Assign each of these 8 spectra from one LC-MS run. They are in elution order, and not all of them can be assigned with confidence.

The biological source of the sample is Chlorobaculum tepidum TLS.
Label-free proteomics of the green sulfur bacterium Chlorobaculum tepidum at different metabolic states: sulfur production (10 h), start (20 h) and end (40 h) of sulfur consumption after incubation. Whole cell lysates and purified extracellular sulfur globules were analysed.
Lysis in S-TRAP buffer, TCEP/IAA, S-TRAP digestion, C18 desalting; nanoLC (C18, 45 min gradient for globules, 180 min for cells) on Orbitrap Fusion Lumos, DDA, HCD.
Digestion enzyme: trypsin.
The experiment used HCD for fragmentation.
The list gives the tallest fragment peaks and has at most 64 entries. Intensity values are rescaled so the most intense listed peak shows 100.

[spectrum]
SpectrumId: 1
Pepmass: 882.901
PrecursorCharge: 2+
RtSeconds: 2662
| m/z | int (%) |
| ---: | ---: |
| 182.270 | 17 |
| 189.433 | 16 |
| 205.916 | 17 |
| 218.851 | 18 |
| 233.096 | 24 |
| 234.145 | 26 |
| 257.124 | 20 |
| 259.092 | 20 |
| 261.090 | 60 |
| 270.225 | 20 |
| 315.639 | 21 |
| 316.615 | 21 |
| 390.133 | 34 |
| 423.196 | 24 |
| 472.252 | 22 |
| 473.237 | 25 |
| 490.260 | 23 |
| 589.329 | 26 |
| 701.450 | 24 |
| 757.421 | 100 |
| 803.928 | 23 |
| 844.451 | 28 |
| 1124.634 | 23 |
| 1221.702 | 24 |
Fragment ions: 234.145 (y2 +SK) | 490.260 (y4 +QQ) | 589.329 (y5 +V) | 757.421 (y7 +PA) | 844.451 (y8 +S) | 261.090 (b2 +ME) | 390.133 (b3 +E) | 472.252 (y4-18) | 473.237 (y4-17) | 233.096 (a2) | 257.124 (internal QQ) | 259.092 (internal EE)
Call: MEEAANQM(+15.99)SPAVQQSK (prob. 0.90)
Calculated monoisotopic mass: 1763.7818 Da
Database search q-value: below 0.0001
Taxon: Chlorobaculum tepidum

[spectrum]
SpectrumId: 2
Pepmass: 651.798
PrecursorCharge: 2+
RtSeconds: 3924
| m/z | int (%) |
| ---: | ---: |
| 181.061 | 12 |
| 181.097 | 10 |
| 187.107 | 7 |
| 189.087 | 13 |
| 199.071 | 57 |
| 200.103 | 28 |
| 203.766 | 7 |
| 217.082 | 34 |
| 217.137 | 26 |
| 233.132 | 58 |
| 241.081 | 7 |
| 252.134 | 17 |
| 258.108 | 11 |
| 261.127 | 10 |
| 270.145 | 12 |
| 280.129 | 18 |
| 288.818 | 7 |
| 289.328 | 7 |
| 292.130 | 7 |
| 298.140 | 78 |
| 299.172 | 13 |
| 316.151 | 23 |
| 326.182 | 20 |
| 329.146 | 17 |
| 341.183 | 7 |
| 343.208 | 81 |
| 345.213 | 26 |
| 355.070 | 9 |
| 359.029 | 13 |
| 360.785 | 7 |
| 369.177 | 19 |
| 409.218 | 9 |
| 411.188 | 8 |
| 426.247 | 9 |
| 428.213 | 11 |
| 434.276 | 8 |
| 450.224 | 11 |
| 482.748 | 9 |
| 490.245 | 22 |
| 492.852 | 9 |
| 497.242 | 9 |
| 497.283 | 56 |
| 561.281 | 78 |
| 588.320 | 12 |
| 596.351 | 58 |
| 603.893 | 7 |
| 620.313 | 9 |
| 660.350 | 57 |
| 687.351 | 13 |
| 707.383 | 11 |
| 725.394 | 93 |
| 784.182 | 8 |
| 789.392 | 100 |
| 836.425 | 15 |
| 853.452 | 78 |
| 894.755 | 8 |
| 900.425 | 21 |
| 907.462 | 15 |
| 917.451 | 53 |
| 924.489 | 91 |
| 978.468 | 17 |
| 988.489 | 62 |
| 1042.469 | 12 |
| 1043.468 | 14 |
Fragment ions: 345.213 (y3 +PTK) | 620.313 (y5 +QM(+15.99)) | 1042.469 (y8 +YQM) | 261.127 (b2 +M(+15.99)I) | 687.351 (y6-64) | 978.468 (y8-64) | 233.132 (a2) | 1043.468 (y8 13C)
Call: M(+15.99)IYQMQM(+15.99)PTK (prob. 0.45) or M(+15.99)IYQM(+15.99)QMPTK (prob. 0.40)
Taxon: Chlorobaculum tepidum

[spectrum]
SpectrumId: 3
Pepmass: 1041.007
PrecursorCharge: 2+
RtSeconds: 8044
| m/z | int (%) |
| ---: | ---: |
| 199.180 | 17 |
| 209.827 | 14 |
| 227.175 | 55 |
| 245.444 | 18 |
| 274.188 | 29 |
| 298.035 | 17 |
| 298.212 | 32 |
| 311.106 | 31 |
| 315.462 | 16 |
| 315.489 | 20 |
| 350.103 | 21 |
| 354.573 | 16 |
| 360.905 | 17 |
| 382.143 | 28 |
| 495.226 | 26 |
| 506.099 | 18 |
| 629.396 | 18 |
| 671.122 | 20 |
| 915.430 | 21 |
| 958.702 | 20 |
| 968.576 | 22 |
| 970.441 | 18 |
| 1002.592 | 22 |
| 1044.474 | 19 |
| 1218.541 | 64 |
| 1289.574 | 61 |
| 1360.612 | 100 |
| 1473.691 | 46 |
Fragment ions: 915.430 (y8) | 1044.474 (y9 +E) | 1218.541 (y11 +SS) | 1289.574 (y12 +A) | 1360.612 (y13 +A) | 1473.691 (y14 +I) | 227.175 (b2 +IL) | 298.212 (b3 +A) | 199.180 (a2) | 311.106 (internal YM(+15.99)) | 382.143 (internal AYM(+15.99)) | 495.226 (internal LAYM(+15.99))
Call: ILAYM(+15.99)IAASSEYFGTNTGR (prob. 0.90)
Calculated monoisotopic mass: 2079.9935 Da
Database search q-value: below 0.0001
Taxon: Chlorobaculum tepidum

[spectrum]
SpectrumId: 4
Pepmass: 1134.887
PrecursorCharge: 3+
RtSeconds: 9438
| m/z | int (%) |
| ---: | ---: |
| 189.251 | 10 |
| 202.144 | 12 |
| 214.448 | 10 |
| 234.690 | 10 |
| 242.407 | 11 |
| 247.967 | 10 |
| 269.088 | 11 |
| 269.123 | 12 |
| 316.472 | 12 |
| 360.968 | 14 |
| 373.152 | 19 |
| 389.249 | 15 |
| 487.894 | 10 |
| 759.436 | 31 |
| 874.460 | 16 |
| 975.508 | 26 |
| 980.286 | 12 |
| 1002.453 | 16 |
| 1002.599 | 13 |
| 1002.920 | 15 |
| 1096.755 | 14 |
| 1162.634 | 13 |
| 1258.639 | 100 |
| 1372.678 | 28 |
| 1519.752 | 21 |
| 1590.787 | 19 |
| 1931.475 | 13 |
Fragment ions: 389.249 (y3 +TIR) | 759.436 (y7) | 874.460 (y8 +D) | 975.508 (y9 +T) | 1258.639 (y11 +PW) | 1372.678 (y12 +N) | 1519.752 (y13 +F) | 1590.787 (y14 +A) | 269.123 (internal PGN) | 373.152 (internal PM(+15.99)Q)
Call: TGLSQSQASPM(+15.99)QIQPGNAAFNPWTDAALDTIR (prob. 0.90)
Calculated monoisotopic mass: 3401.6310 Da
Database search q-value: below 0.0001
Taxon: Chlorobaculum tepidum

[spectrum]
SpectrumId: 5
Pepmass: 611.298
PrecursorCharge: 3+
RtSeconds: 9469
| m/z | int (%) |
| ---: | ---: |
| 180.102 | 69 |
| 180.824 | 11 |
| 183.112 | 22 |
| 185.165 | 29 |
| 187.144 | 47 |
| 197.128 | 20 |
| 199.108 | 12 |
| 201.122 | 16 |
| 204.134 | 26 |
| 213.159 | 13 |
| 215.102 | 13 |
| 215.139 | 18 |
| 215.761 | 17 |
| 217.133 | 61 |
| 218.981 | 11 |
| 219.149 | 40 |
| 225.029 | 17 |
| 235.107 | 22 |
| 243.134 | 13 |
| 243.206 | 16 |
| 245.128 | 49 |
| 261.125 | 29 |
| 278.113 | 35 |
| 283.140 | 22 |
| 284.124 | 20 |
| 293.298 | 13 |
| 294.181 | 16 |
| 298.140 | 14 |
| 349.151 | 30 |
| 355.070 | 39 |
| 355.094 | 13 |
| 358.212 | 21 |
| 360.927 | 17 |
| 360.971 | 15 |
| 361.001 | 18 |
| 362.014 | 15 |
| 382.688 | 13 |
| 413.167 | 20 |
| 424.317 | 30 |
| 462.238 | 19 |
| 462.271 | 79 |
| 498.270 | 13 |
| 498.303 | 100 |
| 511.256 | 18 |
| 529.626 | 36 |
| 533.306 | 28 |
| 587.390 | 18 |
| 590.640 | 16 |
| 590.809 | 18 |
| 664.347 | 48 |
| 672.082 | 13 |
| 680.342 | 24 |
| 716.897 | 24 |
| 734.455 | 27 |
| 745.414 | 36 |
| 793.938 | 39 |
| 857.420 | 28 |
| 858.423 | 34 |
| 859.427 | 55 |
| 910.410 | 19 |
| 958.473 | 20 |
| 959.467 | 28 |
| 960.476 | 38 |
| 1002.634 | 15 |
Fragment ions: 294.181 (y2 +FK) | 183.112 (y3^2 +A) | 462.271 (y4 +P) | 533.306 (y5 +A) | 664.347 (y6 +M) | 215.139 (b2 +LT) | 197.128 (b2-18) | 187.144 (a2)
Call: LTPFISSMGSM(+15.99)MAPAFK (prob. 0.55) or LTPFISSM(+15.99)GSMMAPAFK (prob. 0.20) or LTPFISSMGSMM(+15.99)APAFK (prob. 0.10)
Taxon: Chlorobaculum tepidum

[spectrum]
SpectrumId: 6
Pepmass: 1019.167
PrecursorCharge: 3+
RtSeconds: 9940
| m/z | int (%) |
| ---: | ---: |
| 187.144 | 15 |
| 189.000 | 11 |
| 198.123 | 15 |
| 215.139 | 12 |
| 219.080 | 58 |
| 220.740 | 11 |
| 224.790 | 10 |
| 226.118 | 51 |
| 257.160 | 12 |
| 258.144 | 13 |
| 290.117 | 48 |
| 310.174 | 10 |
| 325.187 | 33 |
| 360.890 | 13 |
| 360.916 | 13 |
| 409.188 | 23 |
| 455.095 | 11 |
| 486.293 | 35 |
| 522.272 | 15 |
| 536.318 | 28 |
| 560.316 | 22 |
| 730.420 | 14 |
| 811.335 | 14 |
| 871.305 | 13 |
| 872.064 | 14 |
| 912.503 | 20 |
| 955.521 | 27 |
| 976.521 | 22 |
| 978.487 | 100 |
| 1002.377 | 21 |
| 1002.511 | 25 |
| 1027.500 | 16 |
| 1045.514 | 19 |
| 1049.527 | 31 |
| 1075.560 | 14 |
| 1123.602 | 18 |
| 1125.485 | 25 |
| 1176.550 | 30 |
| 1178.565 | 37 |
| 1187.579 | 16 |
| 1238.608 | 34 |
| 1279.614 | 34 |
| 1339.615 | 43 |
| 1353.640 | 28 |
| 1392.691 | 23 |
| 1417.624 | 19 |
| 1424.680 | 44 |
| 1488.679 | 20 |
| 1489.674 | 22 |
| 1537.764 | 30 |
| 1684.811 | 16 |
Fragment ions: 536.318 (y4) | 978.487 (y8) | 1049.527 (y9 +A) | 1178.565 (y10 +E) | 1279.614 (y11 +T) | 1392.691 (y12 +L) | 215.139 (b2 +TI) | 1045.514 (b10) | 1176.550 (b11 +M) | 1339.615 (b12 +Y) | 257.160 (y2-17) | 1027.500 (b10-18) | 187.144 (a2) | 325.187 (internal PQV)
Call: TIMGGIHSTFMYPQVLTEAPETDYVVR (prob. 0.90)
Calculated monoisotopic mass: 3054.4831 Da
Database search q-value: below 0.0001
Taxon: Chlorobaculum tepidum

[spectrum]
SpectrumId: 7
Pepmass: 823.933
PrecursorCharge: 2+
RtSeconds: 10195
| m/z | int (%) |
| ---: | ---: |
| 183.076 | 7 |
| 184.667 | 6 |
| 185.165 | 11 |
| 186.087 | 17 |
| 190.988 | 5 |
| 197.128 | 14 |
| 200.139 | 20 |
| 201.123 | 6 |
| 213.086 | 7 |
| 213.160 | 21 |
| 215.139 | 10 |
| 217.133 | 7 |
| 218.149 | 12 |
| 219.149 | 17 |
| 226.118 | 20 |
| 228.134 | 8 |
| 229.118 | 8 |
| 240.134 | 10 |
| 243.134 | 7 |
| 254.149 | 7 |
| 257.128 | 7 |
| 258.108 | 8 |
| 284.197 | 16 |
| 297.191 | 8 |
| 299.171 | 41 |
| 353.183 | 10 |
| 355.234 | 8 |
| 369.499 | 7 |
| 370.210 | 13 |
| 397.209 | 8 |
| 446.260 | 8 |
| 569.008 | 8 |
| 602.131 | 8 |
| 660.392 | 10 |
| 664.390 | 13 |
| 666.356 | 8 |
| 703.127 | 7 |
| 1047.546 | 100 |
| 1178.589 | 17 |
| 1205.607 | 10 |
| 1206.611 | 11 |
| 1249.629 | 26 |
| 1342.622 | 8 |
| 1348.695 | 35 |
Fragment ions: 1047.546 (y9) | 1178.589 (y10 +M) | 1249.629 (y11 +A) | 1348.695 (y12 +V) | 186.087 (b2 +NA) | 299.171 (b3 +I) | 284.197 (internal AIV) | 355.234 (internal AIVA) | 397.209 (internal PGLE)
Call: NAIVAMPGLETFLDR (prob. 0.90)
Calculated monoisotopic mass: 1645.8498 Da
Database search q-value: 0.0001
Taxon: Chlorobaculum tepidum

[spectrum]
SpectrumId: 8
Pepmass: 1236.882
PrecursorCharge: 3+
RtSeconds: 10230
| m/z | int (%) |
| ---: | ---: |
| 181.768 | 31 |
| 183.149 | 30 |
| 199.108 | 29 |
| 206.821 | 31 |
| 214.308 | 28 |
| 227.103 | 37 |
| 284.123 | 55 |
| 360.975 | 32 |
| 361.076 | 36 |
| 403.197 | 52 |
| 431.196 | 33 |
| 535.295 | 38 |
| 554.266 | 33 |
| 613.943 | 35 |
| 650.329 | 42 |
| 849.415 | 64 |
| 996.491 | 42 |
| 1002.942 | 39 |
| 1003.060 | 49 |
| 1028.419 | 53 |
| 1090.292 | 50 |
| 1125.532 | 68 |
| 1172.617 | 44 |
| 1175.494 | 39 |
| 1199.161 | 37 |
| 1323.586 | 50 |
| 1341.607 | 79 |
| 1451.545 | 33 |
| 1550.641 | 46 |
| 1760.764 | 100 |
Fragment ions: 1028.419 (y8) | 1175.494 (y9 +F) | 1451.545 (y11 +EM(+15.99)) | 535.295 (b5) | 650.329 (b6 +D) | 849.415 (b8 +AQ) | 996.491 (b9 +F) | 1125.532 (b10 +E) | 1341.607 (b12 +SE) | 1760.764 (y14-64) | 554.266 (b10-18^2) | 1323.586 (b12-18) | 199.108 (internal EP-28) | 227.103 (internal EP) | 284.123 (internal PEG) | 431.196 (internal PEGF)
Call: HVNAIDAQFESEPEGFLPIYEM(+15.99)FSYSEEEER (prob. 0.90)
Calculated monoisotopic mass: 3707.6250 Da
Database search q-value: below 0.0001
Taxon: Chlorobaculum tepidum